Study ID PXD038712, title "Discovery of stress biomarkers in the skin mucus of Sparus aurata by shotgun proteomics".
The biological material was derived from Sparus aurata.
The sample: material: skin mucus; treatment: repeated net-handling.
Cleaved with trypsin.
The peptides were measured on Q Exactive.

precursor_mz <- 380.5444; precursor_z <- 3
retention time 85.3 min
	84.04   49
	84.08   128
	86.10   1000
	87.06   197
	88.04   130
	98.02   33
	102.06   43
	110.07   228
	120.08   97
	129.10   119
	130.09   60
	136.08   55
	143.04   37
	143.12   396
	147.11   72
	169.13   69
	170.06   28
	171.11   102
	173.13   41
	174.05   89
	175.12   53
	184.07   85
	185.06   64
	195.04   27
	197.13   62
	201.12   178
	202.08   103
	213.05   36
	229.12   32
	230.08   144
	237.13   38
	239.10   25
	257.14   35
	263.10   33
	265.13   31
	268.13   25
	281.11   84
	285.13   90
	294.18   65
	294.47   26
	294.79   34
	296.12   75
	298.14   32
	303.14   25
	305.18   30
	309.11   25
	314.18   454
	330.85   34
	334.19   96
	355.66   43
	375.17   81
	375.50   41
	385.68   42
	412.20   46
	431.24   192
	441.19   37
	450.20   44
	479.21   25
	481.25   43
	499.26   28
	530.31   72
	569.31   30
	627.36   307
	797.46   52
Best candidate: NDIGLPVHFK - 99%
Chemical formula: C53H82N14O14; Calculated monoisotopic mass: 1138.6135 Da; Precursor mass error: -1.9 ppm; Backbone bonds with an ion: 7 of 9; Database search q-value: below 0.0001; Taxon: Sparus aurata; Order taken from the database: N1-D2, G4-L5
Annotation:
y_1: 147.11
y_2: 294.18
y_3: 431.24
y_4: 530.31
y_5: 627.36
y_5²⁺: 314.18
y_7: 797.46
b_2: 230.08
y_1-H2O: 129.10
y_1-NH3: 130.09
b_2-NH3: 213.05
a_1: 87.06
a_2: 202.08
internal IG-CO: 143.12
internal PV-CO: 169.13
internal IG: 171.11
internal PV: 197.13
internal DI-CO: 201.12
internal DI: 229.12
internal VH: 237.13
internal HF-CO: 257.14
internal HF: 285.13
internal PVH: 334.19
internal PVHF: 481.25
immonium K-NH3: 84.08
immonium L/I: 86.10
immonium D: 88.04
immonium H: 110.07
immonium F: 120.08